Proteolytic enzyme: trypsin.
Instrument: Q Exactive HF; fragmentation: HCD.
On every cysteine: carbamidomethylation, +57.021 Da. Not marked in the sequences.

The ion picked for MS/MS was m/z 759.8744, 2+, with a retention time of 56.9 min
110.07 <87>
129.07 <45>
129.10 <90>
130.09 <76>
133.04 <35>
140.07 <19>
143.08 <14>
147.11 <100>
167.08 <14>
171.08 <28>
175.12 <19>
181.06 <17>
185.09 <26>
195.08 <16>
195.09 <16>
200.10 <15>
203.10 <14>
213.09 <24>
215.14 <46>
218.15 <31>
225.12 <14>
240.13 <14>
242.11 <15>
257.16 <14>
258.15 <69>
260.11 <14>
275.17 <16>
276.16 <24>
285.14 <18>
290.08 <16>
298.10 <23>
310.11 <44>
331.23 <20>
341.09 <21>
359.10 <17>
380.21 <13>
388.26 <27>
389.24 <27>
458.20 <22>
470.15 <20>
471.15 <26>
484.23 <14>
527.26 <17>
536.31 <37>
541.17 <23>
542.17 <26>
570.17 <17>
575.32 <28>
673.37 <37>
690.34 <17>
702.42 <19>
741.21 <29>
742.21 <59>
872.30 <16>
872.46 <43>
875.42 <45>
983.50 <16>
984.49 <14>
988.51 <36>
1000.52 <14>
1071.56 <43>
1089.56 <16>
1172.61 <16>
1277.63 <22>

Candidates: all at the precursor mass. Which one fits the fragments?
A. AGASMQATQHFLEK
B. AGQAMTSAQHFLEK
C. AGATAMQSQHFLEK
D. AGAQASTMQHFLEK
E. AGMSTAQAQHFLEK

Answer: E
Count the b and y ions that match: 7 for A, 7 for B, 7 for C, 7 for D and 11 for E.

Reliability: near certain
Matched peaks: 147.11: y1, 276.16: y2, 389.24: y3, 536.31: y4, 673.37: y5, 872.46: y7, 1000.52: y8, 1071.56: y9, 1172.61: y10, 129.07: b2, 260.11: b3, 129.10: y1-H2O, 130.09: y1-NH3, 258.15: y2-H2O, 983.50: y8-NH3, 484.23: int AQHF, 527.26: int HFLE, 110.07: Imm-H